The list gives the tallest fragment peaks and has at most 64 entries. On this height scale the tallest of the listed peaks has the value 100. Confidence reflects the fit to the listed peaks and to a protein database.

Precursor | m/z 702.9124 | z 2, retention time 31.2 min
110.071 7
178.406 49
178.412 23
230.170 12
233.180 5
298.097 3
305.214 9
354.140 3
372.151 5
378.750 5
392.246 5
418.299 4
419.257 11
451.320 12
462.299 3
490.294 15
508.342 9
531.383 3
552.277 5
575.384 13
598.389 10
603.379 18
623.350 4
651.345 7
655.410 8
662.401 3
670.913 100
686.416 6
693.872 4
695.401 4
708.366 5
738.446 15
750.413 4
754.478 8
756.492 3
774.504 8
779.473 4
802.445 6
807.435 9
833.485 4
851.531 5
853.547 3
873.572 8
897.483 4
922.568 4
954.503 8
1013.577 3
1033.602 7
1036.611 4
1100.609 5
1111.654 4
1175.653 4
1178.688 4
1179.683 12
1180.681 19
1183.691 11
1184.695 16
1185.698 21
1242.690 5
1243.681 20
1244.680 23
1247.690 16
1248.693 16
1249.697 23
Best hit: (+304.21)-NAIM(+15.99)FGK(+304.21) (very strong)
Mods: a TMTpro tag on the N-terminus, oxidation on M4 and a TMTpro tag on K7 | Monoisotopic mass: 1403.8092 Da | Precursor error: +0.7 ppm | Matched intensity: 38%
Peak identities: y1 +K(+304.21) (451.320), y2 +G (508.342), y3 +F (655.410), y4 +M(+15.99) (802.445), b1 +(+304.21)-N (419.257), b2 +A (490.294), b3 +I (603.379), b4 +M(+15.99) (750.413), b5 +F (897.483), b6 +G (954.503), y4-CH4SO (738.446), y5-CH4SO (851.531), y6-CH4SO (922.568), b4-CH4SO (686.416), b5-CH4SO (833.485), a2 (462.299), a3 (575.384), p-CH4SO^2 (670.913), tag ion (305.214)

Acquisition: Organism: Homo sapiens. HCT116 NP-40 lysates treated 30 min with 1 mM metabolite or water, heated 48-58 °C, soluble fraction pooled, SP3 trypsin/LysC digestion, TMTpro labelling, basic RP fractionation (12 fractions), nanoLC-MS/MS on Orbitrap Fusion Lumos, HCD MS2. Recorded for this sample: strain: HCT116; material: cell lysate; extract: soluble fraction after 48-58 °C heat gradient; multiplexed treatments: water control, O-acetyl-ADP-ribose, ADP-ribose, nicotinamide, NAD, AMP (1 mM each). Protease for the digest: trypsin. MS instrument: Orbitrap Fusion Lumos | fragmentation: HCD.